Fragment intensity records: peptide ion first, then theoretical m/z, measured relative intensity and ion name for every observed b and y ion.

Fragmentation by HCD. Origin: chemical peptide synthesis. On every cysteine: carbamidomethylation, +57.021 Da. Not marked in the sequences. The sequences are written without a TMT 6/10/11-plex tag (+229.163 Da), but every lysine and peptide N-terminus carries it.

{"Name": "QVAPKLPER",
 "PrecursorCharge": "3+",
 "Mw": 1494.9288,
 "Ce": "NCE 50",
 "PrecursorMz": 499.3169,
 "peaks": [[175.119,9599,"y1"],[304.162,300,"y2"],[358.229,9999,"b1"],[401.214,3000,"y3"],[457.297,6201,"b2"],[484.808,400,"y6(2+)"],[491.826,2199,"b5(2+)"],[514.298,1200,"y4"],[520.327,200,"y7(2+)"],[528.334,4899,"b3"],[548.368,200,"b6(2+)"],[569.861,100,"y8(2+)"],[968.609,900,"y6"],[1039.646,500,"y7"],[1138.715,400,"y8"]]}

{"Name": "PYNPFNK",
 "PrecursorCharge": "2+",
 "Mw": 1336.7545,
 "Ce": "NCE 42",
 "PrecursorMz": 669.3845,
 "peaks": [[327.223,800,"b1"],[367.724,100,"y4(2+)"],[376.276,6000,"y1"],[490.286,5800,"b2"],[604.329,8798,"b3"],[637.387,1700,"y3"],[701.382,800,"b4"],[734.440,9999,"y4"],[848.483,2400,"y5"],[962.493,600,"b6"],[1011.546,400,"y6"]]}

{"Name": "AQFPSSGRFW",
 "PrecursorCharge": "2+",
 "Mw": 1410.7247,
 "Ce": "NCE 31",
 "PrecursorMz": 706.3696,
 "peaks": [[205.097,1700,"y1"],[301.207,4399,"b1"],[352.166,2500,"y2"],[418.706,200,"y7(2+)"],[429.266,6801,"b2"],[508.267,100,"y3"],[530.790,9999,"b8(2+)"],[565.288,400,"y4"],[576.334,8398,"b3"],[604.325,2500,"b9(2+)"],[652.320,500,"y5"],[673.387,300,"b4"],[739.352,700,"y6"],[760.419,1700,"b5"],[836.405,8398,"y7"],[847.451,1000,"b6"],[904.473,1100,"b7"],[983.473,3601,"y8"],[1111.532,3601,"y9"]]}